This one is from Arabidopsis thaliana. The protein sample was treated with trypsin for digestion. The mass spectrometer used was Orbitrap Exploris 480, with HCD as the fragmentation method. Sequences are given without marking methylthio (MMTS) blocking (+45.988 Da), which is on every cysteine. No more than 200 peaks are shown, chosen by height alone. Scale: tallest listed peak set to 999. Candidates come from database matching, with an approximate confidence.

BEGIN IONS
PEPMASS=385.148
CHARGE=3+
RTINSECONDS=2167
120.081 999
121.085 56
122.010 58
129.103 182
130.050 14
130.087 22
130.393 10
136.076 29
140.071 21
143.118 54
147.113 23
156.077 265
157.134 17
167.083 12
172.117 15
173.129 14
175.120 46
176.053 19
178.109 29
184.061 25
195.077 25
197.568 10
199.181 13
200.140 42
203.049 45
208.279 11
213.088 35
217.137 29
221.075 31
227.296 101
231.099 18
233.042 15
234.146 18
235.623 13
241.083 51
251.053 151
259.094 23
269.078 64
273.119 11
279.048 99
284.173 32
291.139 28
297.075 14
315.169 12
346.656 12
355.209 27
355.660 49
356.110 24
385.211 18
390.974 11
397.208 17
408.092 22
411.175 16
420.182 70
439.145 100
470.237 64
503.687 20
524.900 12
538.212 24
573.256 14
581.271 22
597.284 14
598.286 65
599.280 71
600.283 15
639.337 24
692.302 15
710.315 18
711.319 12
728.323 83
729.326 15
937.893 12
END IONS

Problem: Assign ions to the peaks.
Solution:
  156.077 y1 +H
  284.173 y2 +K
  355.209 y3 +A
  178.109 y3^2
  470.237 y4 +D
  235.623 y4^2
  599.280 y5 +E
  728.323 y6 +E
  503.687 y8^2 +CE
  297.075 b2 +FC
  581.271 y5-18
  291.139 y5-18^2
  710.315 y6-18
  355.660 y6-18^2
  420.182 y7-18^2
  269.078 a2
  200.140 internal AK
  231.099 internal EE-28
  241.083 internal EE-18
  251.053 internal CE-28
  259.094 internal EE
  279.048 internal CE
  315.169 internal DAK
  408.092 internal CEE
  120.081 imm(F)
  121.085 imm(F) M+1
  600.283 y5 M+1
  711.319 y6-18 M+1
  729.326 y6 M+1

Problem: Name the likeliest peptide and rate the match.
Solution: FCEEEDAKH
Posterior probability: 99%

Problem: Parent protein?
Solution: Glycine cleavage system H protein 2, mitochondrial (GDH2, O82179), residues 148 to 156 (other genes whose proteins hold it: 1).

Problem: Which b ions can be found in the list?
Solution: b2.

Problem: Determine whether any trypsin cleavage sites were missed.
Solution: 1 (after K8).